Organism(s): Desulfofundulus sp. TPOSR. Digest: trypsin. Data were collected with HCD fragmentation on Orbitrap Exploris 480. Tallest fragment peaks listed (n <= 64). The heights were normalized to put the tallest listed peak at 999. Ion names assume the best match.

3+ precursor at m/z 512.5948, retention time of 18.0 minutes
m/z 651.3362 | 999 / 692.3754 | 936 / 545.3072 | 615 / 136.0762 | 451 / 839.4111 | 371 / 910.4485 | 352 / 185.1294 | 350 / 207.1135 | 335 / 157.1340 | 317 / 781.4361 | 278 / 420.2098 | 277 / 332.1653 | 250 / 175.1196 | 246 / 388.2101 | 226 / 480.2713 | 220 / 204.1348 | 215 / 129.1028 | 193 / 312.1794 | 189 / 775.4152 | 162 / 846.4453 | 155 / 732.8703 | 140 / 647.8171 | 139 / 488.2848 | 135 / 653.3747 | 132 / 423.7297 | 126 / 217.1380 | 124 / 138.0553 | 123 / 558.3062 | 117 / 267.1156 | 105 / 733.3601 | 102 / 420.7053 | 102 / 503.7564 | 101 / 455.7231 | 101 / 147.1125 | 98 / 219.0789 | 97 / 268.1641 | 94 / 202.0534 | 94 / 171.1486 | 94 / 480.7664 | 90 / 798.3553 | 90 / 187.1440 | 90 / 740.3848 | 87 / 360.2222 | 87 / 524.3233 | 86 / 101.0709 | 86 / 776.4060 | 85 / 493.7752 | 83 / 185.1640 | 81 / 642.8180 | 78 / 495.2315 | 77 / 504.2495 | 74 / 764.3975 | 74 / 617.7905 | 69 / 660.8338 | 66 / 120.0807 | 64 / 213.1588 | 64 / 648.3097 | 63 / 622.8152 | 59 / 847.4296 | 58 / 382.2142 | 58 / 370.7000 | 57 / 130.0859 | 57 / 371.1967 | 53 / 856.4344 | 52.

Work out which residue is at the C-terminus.
Arginine, R.

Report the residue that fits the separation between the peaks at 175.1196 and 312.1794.
The peaks are 137.0598 apart, matching histidine (H) with residue mass 137.0589.

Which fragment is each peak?
175.1196 = y1+ +R; 312.1794 = y2+ +H; 493.7752 = y7++; 558.3062 = y8++ +E; 622.8152 = y9++ +E; 651.3362 = y10++ +G; 732.8703 = y11++ +Y; 856.4344 = y6-NH3+; 642.8180 = y10-NH3++; 207.1135 = a2+; 136.0762 = Imm-Y

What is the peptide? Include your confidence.
AYGEEIIYERHR
Estimated probability: 99%
Looks chimeric with: IAM(+15.99)FGGAGVGK, 2+, precursor 512.27. Ions: 147.1125 = y1+; 185.1294 = b2+; 204.1348 = y2+; 332.1653 = b3+; 488.2848 = y6+; 545.3072 = y7+; 692.3754 = y8+; 839.4111 = y9+; 910.4485 = y10+